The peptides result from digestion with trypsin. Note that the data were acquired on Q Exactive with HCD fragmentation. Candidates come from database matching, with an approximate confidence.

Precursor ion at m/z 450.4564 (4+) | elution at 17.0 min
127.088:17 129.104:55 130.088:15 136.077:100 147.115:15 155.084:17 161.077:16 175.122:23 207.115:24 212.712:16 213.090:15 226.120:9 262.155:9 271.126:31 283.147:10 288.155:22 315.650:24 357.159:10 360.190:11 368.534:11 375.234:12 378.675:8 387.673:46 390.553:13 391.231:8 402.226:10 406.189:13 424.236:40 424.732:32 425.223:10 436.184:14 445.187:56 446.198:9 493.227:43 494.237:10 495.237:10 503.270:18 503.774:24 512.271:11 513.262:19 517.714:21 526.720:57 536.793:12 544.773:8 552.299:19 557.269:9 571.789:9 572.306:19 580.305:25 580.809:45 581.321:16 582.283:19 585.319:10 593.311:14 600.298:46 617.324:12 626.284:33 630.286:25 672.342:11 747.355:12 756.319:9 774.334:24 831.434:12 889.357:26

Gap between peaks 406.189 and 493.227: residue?
A residue mass of 87.032, that of serine (S), matches the observed gap of 87.038.

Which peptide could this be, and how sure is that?
MRPQSFYDGSHSC(+57.02)AR
Chance of being right: 0.99

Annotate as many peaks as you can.
175.122 is y(1) | 406.189 is y(3) | 493.227 is y(4) | 630.286 is y(5) | 315.650 is y(5)^2+ | 774.334 is y(7) | 387.673 is y(7)^2+ | 889.357 is y(8) | 445.187 is y(8)^2+ | 526.720 is y(9)^2+ | 756.319 is y(13)^2+ | 288.155 is b(2) | 513.262 is b(4) | 600.298 is b(5) | 747.355 is b(6) | 436.184 is y(8)-H2O^2+ | 517.714 is y(9)-H2O^2+ | 271.126 is b(2)-NH3 | 582.283 is b(5)-H2O | 572.306 is a(5) | 446.198 is precursor-NH3^4+ | 226.120 is internal PQ | 136.077 is imm. Y

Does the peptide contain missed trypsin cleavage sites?
No.

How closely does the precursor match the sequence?
Theoretical m/z 450.4492; mass error +16.1 ppm.

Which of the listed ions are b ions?
b2, b4, b5 and b6.

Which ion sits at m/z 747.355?
That peak, m/z 747.355, is b(6): the first 6 residues (MRPQSF), charge 1+.